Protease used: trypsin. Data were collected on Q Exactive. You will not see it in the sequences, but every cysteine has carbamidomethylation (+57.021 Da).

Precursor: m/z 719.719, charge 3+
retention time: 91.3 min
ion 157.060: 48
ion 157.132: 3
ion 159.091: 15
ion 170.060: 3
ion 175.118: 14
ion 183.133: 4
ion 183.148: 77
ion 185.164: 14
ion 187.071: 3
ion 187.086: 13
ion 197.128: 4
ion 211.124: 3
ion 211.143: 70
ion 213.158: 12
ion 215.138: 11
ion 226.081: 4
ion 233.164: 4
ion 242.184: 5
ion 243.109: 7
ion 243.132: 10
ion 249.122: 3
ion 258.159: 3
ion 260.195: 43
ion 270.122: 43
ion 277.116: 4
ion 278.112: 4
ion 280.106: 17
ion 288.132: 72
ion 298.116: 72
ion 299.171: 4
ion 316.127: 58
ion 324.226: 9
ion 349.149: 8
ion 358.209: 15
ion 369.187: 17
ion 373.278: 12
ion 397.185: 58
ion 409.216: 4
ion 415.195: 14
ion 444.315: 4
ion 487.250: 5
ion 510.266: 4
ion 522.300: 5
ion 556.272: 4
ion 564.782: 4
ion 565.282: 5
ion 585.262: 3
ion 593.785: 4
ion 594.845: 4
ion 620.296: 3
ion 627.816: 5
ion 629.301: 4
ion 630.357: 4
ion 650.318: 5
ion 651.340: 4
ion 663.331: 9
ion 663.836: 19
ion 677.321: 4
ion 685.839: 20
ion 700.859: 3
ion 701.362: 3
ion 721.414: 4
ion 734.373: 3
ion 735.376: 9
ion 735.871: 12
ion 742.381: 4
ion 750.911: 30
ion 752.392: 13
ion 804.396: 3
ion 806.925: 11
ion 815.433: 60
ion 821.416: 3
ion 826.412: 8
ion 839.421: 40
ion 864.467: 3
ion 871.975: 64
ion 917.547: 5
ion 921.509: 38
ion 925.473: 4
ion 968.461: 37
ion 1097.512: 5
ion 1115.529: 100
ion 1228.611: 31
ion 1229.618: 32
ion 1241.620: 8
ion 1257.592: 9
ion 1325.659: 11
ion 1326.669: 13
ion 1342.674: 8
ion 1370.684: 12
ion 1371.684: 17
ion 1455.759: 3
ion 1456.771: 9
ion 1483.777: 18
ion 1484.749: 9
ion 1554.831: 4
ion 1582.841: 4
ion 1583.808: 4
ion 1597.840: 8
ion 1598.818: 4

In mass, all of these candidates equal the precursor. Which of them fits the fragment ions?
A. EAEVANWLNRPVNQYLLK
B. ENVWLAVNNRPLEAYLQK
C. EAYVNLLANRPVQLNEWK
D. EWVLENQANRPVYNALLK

The answer is EWVLENQANRPVYNALLK, option D. Number of matched b and y ions: 2 for A, 1 for B, 1 for C and 11 for D.

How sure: secure
Ion assignments: Imm-W (159.091), y2-H2O+ (242.184), y2+ (260.195), a2+ (288.132), b2-H2O+ (298.116), internal NAL (299.171), b2+ (316.127), internal YNA (349.149), y3+ (373.278), b3-H2O+ (397.185), b3+ (415.195), y4+ (444.315), b4-H2O+ (510.266), y6+ (721.414), y13++ (750.911), y14-NH3++ (806.925), y14++ (815.433), y15++ (871.975), y8+ (917.547), y16++ (921.509)